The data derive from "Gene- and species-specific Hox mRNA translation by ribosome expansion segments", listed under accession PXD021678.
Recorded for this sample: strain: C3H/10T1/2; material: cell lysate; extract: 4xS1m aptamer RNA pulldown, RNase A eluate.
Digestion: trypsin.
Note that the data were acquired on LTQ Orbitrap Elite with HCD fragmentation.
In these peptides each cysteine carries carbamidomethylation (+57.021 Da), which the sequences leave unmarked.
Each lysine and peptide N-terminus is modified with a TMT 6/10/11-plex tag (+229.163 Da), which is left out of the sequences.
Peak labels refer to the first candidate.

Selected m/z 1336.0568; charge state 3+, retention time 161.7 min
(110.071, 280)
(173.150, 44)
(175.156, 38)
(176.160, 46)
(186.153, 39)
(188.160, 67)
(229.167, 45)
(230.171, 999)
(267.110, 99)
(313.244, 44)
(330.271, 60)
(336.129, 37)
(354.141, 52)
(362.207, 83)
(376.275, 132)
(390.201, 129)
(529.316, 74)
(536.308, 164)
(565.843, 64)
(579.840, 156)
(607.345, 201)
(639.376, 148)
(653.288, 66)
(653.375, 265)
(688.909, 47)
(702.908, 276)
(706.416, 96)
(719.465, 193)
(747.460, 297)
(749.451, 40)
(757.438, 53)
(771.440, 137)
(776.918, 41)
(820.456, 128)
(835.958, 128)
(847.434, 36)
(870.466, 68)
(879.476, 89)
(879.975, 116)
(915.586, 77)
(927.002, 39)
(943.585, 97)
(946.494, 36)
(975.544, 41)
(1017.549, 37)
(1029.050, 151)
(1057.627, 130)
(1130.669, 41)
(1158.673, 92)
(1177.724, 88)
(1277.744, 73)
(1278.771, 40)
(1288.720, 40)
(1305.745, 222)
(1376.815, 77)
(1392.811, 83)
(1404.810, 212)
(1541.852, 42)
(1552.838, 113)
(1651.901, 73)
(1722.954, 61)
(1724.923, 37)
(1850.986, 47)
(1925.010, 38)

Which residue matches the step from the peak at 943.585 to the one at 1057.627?
With a residue mass of 114.043, asparagine (N) matches the gap of 114.042.

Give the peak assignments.
376.28 [y1]; 536.31 [y2]; 607.35 [y3]; 706.42 [y4]; 820.46 [y5]; 1177.72 [y6]; 1392.81 [y8]; 1552.84 [y9]; 776.92 [y9^2]; 1651.90 [y10]; 1722.95 [y11]; 1850.99 [y12]; 975.54 [y13^2]; 390.20 [b1]; 747.46 [b2]; 943.59 [b4]; 1057.63 [b5]; 529.32 [b5^2]; 1158.67 [b6]; 579.84 [b6^2]; 1305.75 [b7]; 653.38 [b7^2]; 1404.81 [b8]; 702.91 [b8^2]; 771.44 [b9^2]; 835.96 [b10^2]; 879.48 [b11^2]; 1029.05 [b14^2]; 1288.72 [b7-NH3]; 870.47 [b11-H2O^2]; 362.21 [a1]; 719.47 [a2]; 915.59 [a4]; 1277.74 [a7]; 1376.82 [a8]; 267.11 [HE internal]; 336.13 [HES-H2O internal]; 354.14 [HES internal]; 110.07 [immonium H]; 230.17 [tag ion]; 879.98 [b11^2 iso1]

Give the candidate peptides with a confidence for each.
{"CKPVNTFVHESLADVQAVCSQKNVACK": "secure"}

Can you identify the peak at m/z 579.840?
m/z 579.840: b6^2, the first 6 residues (CKPVNT), charge 2+.